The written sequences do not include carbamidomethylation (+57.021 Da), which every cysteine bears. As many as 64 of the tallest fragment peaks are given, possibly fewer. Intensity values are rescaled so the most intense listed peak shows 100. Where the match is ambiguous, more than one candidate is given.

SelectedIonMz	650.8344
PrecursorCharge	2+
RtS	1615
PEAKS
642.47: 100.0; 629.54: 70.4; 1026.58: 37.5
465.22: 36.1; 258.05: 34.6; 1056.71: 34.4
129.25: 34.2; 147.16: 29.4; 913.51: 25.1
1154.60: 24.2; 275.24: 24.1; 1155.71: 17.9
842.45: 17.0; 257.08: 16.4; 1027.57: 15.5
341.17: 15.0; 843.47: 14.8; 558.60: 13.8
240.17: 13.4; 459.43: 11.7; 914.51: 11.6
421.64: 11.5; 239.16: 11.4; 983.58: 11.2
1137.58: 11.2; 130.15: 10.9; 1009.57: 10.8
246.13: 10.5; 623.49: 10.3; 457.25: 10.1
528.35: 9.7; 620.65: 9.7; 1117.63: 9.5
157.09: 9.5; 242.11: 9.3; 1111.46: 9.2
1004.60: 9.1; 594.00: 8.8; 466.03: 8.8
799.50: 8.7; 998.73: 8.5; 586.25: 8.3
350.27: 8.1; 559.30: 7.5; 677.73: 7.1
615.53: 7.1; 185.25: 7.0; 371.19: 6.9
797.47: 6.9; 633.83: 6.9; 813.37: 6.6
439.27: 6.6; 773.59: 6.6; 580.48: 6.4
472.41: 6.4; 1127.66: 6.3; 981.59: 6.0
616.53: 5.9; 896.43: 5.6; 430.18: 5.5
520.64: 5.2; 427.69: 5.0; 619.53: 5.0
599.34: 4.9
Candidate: (carb)-AAADRANEALQK
Assignment confidence: 0.80
Neutral mass: 1299.654 Da
Assigned peaks:
1026.58	b10
465.22	y8^2+
129.25	y1-H2O
147.16	y1
913.51	b9
1154.60	b11
275.24	y2
1155.71	b11 isotope
842.45	b8
558.60	y10^2+
240.17	b3-NH3
459.43	y4
914.51	b9 isotope
239.16	b3-H2O
1137.58	b11-NH3
1009.57	b10-NH3
457.25	b9^2+
528.35	b5
594.00	y11^2+
773.59	y7
896.43	b9-NH3
599.34	b6

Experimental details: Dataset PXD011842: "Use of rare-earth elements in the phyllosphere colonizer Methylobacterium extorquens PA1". Organism of origin: Methylorubrum extorquens PA1. Conditions of this sample: strain: PA1; material: bacterial cells. The proteins underwent trypsin digestion. Instrument used: Orbitrap Fusion. Fragmentation used: HCD. Fragment masses are of low resolution, good to about 0.5 m/z.